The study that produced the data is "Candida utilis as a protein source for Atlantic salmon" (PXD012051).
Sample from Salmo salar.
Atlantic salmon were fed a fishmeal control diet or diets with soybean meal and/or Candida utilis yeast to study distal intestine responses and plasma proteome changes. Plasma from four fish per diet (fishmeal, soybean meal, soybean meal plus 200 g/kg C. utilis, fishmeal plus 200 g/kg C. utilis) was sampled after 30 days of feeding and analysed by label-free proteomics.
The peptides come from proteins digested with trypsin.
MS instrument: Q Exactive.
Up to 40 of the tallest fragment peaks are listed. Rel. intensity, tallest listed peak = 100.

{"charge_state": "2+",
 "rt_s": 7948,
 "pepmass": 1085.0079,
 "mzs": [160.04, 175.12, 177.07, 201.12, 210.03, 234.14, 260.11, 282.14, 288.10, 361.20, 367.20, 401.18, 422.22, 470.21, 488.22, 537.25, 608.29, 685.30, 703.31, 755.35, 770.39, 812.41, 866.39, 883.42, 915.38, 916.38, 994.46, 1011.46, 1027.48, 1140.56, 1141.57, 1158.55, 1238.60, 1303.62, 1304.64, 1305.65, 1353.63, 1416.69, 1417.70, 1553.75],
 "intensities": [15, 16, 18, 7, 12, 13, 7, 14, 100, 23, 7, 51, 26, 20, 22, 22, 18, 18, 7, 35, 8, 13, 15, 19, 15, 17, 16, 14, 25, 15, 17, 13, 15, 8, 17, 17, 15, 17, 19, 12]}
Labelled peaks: b2 = 288.10, b3 = 401.18, y7 = 755.35, y4 = 422.22, b4 = 488.22, y5 = 537.25, b4-H2O = 470.21, y8 = 883.42, y6 = 608.29, b6-H2O = 685.30, y9-NH3 = 994.46, b1 = 160.04, y8-NH3 = 866.39, y11 = 1238.60, y12 = 1353.63, y9 = 1011.46, b10 = 1158.55, y2 = 234.14, y14 = 1553.75, a2 = 260.11, int(LS) = 201.12, b6 = 703.31
Best candidate: [Formyl]-MQLSQSLDNLQQFADSTSK
Probability: 0.90
Formula: C90H145N25O35S; Precursor mass error: -2.0 ppm; Cleavages seen: 15 of 18; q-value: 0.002